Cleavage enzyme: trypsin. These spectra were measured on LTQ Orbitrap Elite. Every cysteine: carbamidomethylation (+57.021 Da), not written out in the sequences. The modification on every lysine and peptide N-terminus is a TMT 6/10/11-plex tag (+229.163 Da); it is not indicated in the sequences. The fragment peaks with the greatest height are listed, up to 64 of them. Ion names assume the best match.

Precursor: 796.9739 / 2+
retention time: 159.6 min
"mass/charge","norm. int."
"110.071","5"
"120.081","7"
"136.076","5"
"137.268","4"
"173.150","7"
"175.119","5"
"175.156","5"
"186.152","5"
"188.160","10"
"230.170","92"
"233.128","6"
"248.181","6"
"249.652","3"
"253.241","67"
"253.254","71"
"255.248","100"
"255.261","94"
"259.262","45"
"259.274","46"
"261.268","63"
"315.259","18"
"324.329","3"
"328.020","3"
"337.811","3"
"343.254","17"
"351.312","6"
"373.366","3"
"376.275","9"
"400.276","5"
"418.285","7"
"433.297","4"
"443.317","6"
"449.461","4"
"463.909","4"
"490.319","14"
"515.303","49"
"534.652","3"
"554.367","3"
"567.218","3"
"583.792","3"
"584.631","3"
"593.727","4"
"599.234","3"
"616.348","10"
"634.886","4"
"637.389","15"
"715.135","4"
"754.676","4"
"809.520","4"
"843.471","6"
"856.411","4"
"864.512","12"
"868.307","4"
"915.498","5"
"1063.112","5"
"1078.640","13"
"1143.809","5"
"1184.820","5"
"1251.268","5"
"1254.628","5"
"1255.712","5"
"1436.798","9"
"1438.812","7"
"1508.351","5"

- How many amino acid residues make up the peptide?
  A total of 12 residues.

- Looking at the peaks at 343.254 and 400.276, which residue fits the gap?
  Delta = 57.022; match: glycine (G) (residue mass 57.021).

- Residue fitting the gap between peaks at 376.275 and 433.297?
  Gap of 57.022 observed, consistent with residue mass 57.021 for glycine (G).

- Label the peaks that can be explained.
  376.28 y1 | 433.30 y2 | 490.32 y3 | 637.39 y4 | 864.51 y7 | 1078.64 y9 | 343.25 b1 | 400.28 b2 | 515.30 b3 | 616.35 b4 | 843.47 b7 | 315.26 a1 | 120.08 imm F | 230.17 whole tag

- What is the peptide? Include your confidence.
  * LGN(deam)TLGGLFGGK (near certain)

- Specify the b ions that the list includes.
  b1, b2, b3, b4 and b7.